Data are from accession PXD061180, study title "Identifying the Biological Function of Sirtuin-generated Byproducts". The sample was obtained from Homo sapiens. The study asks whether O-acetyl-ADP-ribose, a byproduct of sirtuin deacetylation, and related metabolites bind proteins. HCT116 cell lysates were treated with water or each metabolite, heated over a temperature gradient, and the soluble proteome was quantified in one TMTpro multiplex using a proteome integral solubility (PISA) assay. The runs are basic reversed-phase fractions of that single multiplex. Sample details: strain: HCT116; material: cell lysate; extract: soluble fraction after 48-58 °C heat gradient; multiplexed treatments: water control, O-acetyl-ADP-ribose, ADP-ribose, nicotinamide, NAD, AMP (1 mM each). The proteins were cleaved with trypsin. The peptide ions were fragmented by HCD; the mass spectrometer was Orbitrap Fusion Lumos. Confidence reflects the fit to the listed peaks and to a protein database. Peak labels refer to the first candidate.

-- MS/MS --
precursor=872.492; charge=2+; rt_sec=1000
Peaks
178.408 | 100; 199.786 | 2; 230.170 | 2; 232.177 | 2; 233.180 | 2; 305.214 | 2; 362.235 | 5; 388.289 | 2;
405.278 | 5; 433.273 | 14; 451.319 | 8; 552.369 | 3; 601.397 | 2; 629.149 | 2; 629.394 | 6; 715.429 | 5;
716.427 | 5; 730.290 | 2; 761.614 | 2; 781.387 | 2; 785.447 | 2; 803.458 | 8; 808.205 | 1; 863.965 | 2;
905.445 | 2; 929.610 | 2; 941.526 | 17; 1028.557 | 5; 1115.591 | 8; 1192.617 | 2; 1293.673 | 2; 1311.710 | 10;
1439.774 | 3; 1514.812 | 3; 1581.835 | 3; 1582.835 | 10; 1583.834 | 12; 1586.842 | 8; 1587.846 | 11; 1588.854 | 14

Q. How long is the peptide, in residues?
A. Peptide length = 11 residues.

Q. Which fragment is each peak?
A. 305.214 tag ion, 362.235 b(1), 405.278 a(2), 433.273 b(2), 451.319 y(1), 552.369 y(2), 601.397 a(4), 629.394 b(4), 715.429 y(3), 716.427 b(5), 785.447 b(6)-H2O, 803.458 b(6), 941.526 y(5), 1028.557 y(6), 1115.591 y(7), 1192.617 b(9), 1293.673 b(10), 1311.710 y(9)

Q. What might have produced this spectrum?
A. (tmtpro)-GAPVSSPEYTK(tmtpro) 0.99